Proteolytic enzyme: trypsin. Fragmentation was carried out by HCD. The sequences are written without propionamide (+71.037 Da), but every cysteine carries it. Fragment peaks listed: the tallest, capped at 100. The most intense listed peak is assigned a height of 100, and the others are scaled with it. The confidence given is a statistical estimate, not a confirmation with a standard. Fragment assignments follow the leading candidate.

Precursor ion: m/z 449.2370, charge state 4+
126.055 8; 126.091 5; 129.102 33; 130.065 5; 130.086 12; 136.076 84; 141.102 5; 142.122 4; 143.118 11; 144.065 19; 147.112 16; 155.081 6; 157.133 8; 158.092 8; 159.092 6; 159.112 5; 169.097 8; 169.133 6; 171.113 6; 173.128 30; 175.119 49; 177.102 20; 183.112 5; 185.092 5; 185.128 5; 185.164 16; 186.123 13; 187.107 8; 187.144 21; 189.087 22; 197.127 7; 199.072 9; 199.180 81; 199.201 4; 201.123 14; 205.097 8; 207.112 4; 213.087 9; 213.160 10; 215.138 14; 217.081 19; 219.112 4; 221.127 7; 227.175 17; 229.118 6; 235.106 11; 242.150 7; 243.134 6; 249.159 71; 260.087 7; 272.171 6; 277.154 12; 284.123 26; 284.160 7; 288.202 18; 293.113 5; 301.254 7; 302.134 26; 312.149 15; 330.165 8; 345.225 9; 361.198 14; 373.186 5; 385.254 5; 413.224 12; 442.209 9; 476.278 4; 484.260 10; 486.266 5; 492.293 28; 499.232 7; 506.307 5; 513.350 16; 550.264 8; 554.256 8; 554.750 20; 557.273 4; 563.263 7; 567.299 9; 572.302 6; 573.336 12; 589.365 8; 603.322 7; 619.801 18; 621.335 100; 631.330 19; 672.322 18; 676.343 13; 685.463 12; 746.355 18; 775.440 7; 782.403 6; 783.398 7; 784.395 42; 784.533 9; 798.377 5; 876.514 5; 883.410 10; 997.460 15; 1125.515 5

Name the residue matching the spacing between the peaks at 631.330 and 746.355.
The observed gap, 115.025, agrees with the residue mass of aspartate (D), 115.027.

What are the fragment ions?
199.180	a(2)
175.119	y(1)
784.395	y(13)^2
554.750	y(9)-17^2
631.330	y(5)
619.801	y(10)^2
746.355	y(6)
227.175	b(2)
997.460	y(8)
676.343	y(11)^2
413.224	y(3)
883.410	y(7)
484.260	y(4)
442.209	y(7)^2
554.256	y(9)-18^2
330.165	internal-IDT
158.092	y(1)-17
563.263	y(9)^2
499.232	y(8)^2
1125.515	y(9)

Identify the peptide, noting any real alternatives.
LIDTLIQNHDFATHR
Confidence: 99%

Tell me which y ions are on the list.
y1, y3, y4, y5, y6, y7, y8, y9, y10, y11 and y13.

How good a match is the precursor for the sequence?
Using the theoretical m/z of 449.2378, one obtains an error of -1.7 ppm.

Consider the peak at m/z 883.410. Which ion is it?
mz=883.410; ion=y(7); description=the last 7 residues (HDFATHR), charge 1+

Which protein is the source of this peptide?
Uncharacterized protein (PANT1444_LOCUS17353, A0A7S0HWH5, Phaeocystis antarctica), residues 55 to 69.